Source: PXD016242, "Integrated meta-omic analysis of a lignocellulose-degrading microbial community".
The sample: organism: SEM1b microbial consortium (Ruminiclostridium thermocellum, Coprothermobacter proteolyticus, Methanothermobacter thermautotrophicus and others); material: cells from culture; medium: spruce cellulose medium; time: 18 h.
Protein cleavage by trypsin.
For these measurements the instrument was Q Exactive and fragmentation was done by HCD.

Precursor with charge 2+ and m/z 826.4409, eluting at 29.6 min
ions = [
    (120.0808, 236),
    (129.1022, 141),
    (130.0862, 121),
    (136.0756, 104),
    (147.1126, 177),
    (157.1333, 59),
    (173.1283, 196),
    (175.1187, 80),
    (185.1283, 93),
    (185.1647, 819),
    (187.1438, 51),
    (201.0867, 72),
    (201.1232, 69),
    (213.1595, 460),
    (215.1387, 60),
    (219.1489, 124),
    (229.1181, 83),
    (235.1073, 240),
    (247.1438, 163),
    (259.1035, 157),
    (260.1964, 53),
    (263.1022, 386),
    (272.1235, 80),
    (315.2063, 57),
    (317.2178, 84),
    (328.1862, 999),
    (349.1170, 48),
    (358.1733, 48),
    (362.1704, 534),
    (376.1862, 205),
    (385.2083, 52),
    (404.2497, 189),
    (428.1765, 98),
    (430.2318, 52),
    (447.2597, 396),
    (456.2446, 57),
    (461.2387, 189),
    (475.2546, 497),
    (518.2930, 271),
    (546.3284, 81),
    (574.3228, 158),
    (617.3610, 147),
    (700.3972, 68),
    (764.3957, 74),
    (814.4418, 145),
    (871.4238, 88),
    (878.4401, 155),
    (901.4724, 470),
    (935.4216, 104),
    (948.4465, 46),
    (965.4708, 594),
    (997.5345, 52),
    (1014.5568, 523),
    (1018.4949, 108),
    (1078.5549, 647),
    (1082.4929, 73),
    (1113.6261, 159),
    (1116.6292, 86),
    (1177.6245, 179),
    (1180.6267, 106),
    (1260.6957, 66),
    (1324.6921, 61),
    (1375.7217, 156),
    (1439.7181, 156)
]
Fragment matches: y1 +K at 147.1126, y2 +I at 260.1964, y3 +G at 317.2178, y4 +S at 404.2497, y5 +N at 518.2930, y6 +V at 617.3610, y7 +M(ox) at 764.3957, y8 +N at 878.4401, y9 +S at 965.4708, y10 +L at 1078.5549, y11 +V at 1177.6245, y12 +F at 1324.6921, y13 +D at 1439.7181, b2 +VI at 213.1595, b3 +D at 328.1862, b4 +F at 475.2546, b5 +V at 574.3228, y1-H2O at 129.1022, y1-NH3 at 130.0862, y7-CH4SO at 700.3972, y8-CH4SO at 814.4418, y9-CH4SO at 901.4724, y9-NH3 at 948.4465, y10-CH4SO at 1014.5568, y11-CH4SO at 1113.6261, y12-CH4SO at 1260.6957, y13-CH4SO at 1375.7217, b9-NH3 at 1018.4949, a2 at 185.1647, a4 at 447.2597, a5 at 546.3284, int(LS-CO) at 173.1283, int(LS) at 201.1232, int(FV-CO) at 219.1489, int(ID) at 229.1181, int(DF-CO) at 235.1073, int(FV) at 247.1438, int(NSG) at 259.1035, int(DF) at 263.1022, int(SNM(ox)) at 349.1170, int(VNSG) at 358.1733, int(DFV) at 362.1704, int(IDF) at 376.1862, Imm-F at 120.0808
Match: VIDFVLSNM(ox)VNSGIK - very high
Formula: C73H122N18O23S
Theoretical neutral mass: 1650.8651 Da
Error: +1.3 ppm
Explained intensity: 87%
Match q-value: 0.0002
Protein match: Glucose-1-phosphate adenylyltransferase, GlgD subunit (Cthe_3167, A3DK83)
Species: Acetivibrio thermocellus
Precursor neutral mass: 1650.867 Da
Stretches of unproven order: V1-I2